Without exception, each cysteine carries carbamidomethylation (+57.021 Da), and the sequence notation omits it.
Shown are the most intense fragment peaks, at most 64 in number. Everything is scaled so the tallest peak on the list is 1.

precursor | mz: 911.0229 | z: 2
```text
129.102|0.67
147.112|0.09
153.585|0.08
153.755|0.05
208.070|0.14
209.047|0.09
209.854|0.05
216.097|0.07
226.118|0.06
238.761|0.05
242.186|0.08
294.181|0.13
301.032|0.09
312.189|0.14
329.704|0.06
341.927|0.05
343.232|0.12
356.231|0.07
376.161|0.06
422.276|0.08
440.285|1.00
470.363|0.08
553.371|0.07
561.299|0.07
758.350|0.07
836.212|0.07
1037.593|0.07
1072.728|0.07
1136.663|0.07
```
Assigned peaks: 147.112 is y1+, 343.232 is y3+, 440.285 is y4+, 553.371 is y5+, 1037.593 is y9+, 1136.663 is y10+, 242.186 is b2+, 356.231 is b3+, 129.102 is y1-H2O+, 422.276 is y4-H2O+, 216.097 is NT internal, 294.181 is PPV internal
Proposed sequence: IKNTDIVQELNLPPVK (99%)
Modified residues: none
Backbone bonds with an ion: 8 of 15
Source protein: Iron-sulfur cluster assembly scaffold protein IscU (iscU, A0A0K2GID4)
Protein positions: 87-102
Observed mass: 1820.031 Da
Order not fixed by the main ion series: I1-K2, T4-I6, Q8-N11, P14-V15

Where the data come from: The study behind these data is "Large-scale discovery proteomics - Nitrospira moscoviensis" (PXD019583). In terms of species, the sample is from Nitrospira moscoviensis. Sample conditions: run type: fraction series; strain: M-1; genome: NZ_CP011801.1; material: cells; medium: NOB mineral salts medium with nitrite; setting: membrane bioreactor, steady state; extract: soluble protein fraction, high pH reversed-phase fractionated; fraction: high pH fraction 6. Proteins were digested with trypsin. The peptides were measured on Q Exactive.